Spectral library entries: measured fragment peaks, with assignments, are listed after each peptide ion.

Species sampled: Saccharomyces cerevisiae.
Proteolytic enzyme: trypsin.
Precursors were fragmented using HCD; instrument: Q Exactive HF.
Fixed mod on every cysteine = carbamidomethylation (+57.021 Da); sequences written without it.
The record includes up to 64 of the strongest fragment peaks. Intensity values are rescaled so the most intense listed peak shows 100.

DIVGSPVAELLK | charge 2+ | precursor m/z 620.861
110.072 : 4%
112.051 : 5%
112.887 : 3%
120.081 : 18%
129.102 : 8% y1-H2O+
136.076 : 24%
143.118 : 6% int(VA-CO)
147.113 : 7% y1+
157.097 : 7% int(VG)
169.097 : 4%
169.134 : 4% int(PV-CO)
171.112 : 5% int(VA)
173.128 : 6%
175.071 : 6%
185.165 : 8% int(IV-CO)
187.108 : 4%
193.082 : 11%
197.128 : 6% int(PV)
201.124 : 100% a2+
213.160 : 5% int(IV)
215.139 : 11% int(EL-CO)
229.118 : 56% b2+
233.165 : 12%
235.144 : 13%
242.151 : 6%
243.134 : 39% int(EL)
261.160 : 10%
263.139 : 31%
328.188 : 5% b3+
342.207 : 3%
363.204 : 5%
373.281 : 6% y3+
376.225 : 13%
385.251 : 11%
390.202 : 27%
395.194 : 4%
397.203 : 6%
419.755 : 9% y8-H2O++
475.293 : 5%
492.245 : 9%
502.325 : 4% y4+
510.293 : 8% int(PVAEL)
523.249 : 5%
541.261 : 6%
557.291 : 4%
573.361 : 13% y5+
623.377 : 5% int(PVAELL)
636.338 : 5%
654.348 : 24%
672.433 : 5% y6+
734.374 : 4%
749.418 : 4%
751.399 : 26%
753.415 : 4%
767.426 : 6%
769.483 : 40% y7+
856.516 : 13% y8+
885.113 : 4%
895.523 : 4% y9-H2O+
913.536 : 59% y9+
919.439 : 3%
927.454 : 4%
994.606 : 5% y10-H2O+
1012.606 : 35% y10+
Est. probability: 99%